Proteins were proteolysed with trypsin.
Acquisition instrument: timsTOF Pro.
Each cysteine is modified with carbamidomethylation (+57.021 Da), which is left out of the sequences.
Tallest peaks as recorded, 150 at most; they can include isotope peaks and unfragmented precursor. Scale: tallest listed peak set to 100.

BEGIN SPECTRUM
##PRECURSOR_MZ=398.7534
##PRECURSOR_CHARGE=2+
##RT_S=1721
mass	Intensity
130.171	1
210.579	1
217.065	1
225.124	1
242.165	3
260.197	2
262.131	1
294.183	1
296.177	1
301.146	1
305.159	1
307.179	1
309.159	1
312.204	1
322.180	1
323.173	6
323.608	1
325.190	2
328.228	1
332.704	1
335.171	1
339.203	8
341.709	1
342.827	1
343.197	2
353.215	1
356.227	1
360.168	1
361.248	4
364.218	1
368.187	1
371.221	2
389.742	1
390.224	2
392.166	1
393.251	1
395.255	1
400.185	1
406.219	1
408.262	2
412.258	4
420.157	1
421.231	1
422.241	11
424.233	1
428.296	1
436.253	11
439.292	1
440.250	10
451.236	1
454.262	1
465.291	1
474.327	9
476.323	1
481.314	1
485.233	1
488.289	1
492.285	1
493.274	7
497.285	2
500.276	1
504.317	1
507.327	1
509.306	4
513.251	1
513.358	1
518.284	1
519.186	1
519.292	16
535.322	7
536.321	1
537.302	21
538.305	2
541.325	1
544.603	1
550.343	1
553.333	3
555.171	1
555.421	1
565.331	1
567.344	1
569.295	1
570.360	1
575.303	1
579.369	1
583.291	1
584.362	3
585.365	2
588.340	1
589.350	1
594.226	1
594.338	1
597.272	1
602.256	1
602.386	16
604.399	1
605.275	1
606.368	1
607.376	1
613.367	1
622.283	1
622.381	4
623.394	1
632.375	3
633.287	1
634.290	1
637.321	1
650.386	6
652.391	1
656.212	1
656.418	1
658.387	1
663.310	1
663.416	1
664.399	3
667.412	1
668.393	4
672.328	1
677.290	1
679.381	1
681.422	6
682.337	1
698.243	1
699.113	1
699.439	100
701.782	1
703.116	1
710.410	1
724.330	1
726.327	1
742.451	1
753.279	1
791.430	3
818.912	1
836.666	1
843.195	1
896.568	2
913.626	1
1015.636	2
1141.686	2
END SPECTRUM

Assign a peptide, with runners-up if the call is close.
PPQLTIK
Probability: 0.99
Also possible: none in contention

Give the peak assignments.
699.439 y6 | 537.302 b5 | 519.292 b5-H2O | 602.386 y5 | 436.253 b4 | 440.250 internal PQLT | 474.327 y4 | 339.203 internal PQL | 323.173 b3 | 681.422 y6-H2O | 650.386 b6 | 509.306 a5 | 361.248 y3 | 553.333 internal PQLTI | 632.375 b6-H2O | 538.305 b5 isotope | 408.262 a4 | 343.197 internal QLT | 260.197 y2 | 341.709 y6-NH3++ | 389.742 p-H2O++ | 305.159 b3-H2O

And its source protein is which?
NADH-ubiquinone oxidoreductase 75 kDa subunit, mitochondrial (Ndufs1, Q91VD9), residues 686 to 692.